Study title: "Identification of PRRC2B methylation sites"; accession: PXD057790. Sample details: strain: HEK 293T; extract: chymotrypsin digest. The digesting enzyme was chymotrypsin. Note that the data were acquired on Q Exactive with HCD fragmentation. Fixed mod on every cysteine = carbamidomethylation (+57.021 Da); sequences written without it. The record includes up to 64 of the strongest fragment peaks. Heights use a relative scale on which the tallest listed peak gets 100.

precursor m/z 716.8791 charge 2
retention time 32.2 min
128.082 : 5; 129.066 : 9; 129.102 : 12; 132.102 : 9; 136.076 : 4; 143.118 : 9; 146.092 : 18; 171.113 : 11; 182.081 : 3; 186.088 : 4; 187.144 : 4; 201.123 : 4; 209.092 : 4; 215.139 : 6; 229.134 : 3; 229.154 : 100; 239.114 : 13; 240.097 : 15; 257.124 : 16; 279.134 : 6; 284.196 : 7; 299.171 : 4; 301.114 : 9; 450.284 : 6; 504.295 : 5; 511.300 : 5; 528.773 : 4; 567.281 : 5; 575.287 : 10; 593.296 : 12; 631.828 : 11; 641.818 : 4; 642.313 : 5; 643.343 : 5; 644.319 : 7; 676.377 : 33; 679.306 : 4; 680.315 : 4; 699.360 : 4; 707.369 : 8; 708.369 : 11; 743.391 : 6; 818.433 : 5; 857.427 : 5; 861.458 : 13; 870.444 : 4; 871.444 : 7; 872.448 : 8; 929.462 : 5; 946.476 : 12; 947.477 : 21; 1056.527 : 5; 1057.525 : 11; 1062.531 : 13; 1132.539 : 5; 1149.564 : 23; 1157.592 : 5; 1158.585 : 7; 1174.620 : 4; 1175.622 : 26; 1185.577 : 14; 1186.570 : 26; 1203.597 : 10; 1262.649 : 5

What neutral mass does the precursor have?
That works out to 1431.744 Da: (m/z − 1.00728) × 2.

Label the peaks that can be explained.
y3 +RKF at 450.28, y5 +PE at 676.38, y7 +GQ at 861.46, y9 +NS at 1062.53, y10 +S at 1149.56, y10 2+ at 575.29, y11 +L at 1262.65, y11 2+ at 631.83, b2 +GL at 171.11, b3 +L at 284.20, y10-NH3 at 1132.54, a2 at 143.12, p-NH3 2+ at 708.37, int. PERK at 511.30

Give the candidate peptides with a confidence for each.
GLLSNSGQPERKF
Match confidence: 0.99

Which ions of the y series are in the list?
y3, y5, y7, y9, y10 and y11.

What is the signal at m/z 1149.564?
m/z: 1149.564 | Ion: y10 | Description: the last 10 residues (SNSGQPERKF), charge 1+

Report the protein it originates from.
Ras GTPase-activating protein-binding protein 2 (G3BP2, Q9UN86), residues 96 to 108.